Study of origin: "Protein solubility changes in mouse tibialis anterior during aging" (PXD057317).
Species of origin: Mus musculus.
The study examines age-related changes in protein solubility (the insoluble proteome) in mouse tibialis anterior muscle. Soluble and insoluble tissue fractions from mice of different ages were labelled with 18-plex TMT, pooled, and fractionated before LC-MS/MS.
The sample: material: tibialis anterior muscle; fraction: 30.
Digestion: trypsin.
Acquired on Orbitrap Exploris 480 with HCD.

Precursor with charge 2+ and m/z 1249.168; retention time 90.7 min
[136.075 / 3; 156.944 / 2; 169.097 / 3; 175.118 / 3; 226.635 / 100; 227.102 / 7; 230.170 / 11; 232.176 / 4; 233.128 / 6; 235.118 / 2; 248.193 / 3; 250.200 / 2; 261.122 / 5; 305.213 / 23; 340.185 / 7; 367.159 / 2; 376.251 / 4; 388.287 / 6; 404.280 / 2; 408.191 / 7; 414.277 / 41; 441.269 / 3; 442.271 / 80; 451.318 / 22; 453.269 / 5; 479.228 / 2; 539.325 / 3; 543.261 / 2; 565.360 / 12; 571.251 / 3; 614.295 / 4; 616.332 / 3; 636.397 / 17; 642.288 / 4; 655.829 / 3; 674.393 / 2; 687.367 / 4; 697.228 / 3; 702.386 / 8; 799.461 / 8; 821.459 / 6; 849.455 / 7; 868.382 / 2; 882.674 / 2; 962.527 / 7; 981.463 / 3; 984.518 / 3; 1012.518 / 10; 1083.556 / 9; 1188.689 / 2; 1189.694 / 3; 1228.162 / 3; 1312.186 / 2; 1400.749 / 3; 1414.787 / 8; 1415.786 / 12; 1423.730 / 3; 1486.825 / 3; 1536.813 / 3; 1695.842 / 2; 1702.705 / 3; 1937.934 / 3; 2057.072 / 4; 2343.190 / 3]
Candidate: [TMTpro]-HPYFYAPELLYYANK[TMTpro] (99%)
Modified residues: a TMTpro tag on the N-terminus and a TMTpro tag on K15; Molecular formula: C110[13C]14H175N21[15N]4O29; Intensity explained: 63%; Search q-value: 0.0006; Residues the ladder does not order: P7-E8
Fragment ions:
b1 442.271
a1 414.277
cleaved tag 305.213
y1 451.318
y3 636.397
y2 565.360
y9 13C 1415.786
b5 1012.518
b6 1083.556
b3 702.386
y4 799.461
y9 1414.787
internal PEL 340.185
b4 849.455
internal PE 227.102
y5 962.527
internal PYF 408.191
internal PY-28 233.128
a4 821.459
internal PELL 453.269
internal PY 261.122
internal PYFYA 642.288
Imm-Y 136.075
internal PYFY 571.251
y7 13C 1189.694
internal PELLY 616.332
a5 984.518
b2 539.325
internal AP 169.097
a3 674.393
y7 1188.689
internal FYAP 479.228